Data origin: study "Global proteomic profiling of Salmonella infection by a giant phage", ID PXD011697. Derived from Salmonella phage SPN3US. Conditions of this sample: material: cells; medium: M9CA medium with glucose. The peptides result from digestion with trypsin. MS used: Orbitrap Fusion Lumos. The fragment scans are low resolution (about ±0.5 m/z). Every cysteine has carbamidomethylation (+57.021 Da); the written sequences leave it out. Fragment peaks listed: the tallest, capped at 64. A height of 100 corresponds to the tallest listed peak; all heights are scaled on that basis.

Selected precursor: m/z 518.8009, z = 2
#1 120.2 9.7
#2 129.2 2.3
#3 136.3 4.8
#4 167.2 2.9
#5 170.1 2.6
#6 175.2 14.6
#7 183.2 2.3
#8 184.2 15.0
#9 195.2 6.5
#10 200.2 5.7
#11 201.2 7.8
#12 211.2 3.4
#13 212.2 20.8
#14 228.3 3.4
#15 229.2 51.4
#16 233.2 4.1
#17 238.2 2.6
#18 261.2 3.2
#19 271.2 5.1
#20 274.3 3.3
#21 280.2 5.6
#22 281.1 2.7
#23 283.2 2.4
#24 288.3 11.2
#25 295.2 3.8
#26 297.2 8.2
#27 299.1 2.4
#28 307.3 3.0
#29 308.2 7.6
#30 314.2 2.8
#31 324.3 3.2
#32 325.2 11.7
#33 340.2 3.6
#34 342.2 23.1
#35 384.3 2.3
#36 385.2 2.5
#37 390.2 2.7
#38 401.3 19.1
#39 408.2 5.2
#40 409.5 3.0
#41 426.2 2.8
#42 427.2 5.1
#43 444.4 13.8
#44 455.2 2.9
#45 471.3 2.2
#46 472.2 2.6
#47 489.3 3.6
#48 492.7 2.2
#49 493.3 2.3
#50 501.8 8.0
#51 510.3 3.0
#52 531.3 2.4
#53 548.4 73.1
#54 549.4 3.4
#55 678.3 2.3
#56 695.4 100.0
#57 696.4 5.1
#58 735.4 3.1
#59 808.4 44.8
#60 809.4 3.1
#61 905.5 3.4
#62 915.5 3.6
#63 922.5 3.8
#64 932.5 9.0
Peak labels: 695.4 = y5, 548.4 = y4, 229.2 = b2, 808.4 = y6, 342.2 = b3, 212.2 = b2-NH3, 401.3 = y3, 175.2 = y1, 325.2 = b3-NH3, 288.3 = y2, 120.2 = Imm-F, 201.2 = a2, 696.4 = y5 isotope, 271.2 = y2-NH3, 922.5 = y7, 489.3 = b4, 211.2 = b2-H2O, 549.4 = y4 isotope, 324.3 = b3-H2O, 809.4 = y6 isotope, 314.2 = a3, 472.2 = b4-NH3, 531.3 = y4-NH3, 384.3 = y3-NH3, 471.3 = b4-H2O
Ranked matches:
- NNLFFILR (confident, 99%)
Modifications: none
Calculated monoisotopic mass: 1035.5866 Da
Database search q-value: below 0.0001
Precursor neutral mass: 1035.587 Da